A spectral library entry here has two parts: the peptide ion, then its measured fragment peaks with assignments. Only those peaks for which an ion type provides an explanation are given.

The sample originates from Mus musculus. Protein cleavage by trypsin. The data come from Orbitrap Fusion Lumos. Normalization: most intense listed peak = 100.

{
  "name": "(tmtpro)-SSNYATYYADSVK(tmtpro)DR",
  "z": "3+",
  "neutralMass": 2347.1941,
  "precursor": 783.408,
  "peaks": [[136.076, 69, "immonium Y"], [175.119, 89, "y1"], [305.214, 37, "tag ion"], [392.246, 20, "b1"], [593.322, 42, "b3"], [756.386, 37, "b4"], [827.421, 25, "b5"], [908.548, 100, "y5"], [910.455, 18, "b6-18"], [928.471, 36, "b6"], [1023.576, 25, "y6"], [1257.675, 38, "y8"], [1420.739, 29, "y9"], [1440.660, 14, "b10"], [1521.785, 34, "y10"], [1592.826, 19, "y11"]]
}
Confidence: very high

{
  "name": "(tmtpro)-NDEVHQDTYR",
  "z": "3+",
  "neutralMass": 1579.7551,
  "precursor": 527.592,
  "peaks": [[110.071, 95, "immonium H"], [175.118, 39, "y1"], [237.134, 10, "internal-VH"], [305.214, 14, "tag ion"], [419.255, 10, "b1"], [439.229, 39, "y3"], [534.283, 44, "b2"], [554.255, 42, "y4"], [635.332, 13, "a3"], [663.325, 88, "b3"], [665.292, 13, "y5-17"], [682.314, 100, "y5"], [734.397, 18, "a4"], [762.394, 55, "b4"], [819.372, 99, "y6"], [918.441, 10, "y7"], [1142.539, 11, "b7"], [1162.513, 12, "y9"]]
}
Confidence: very high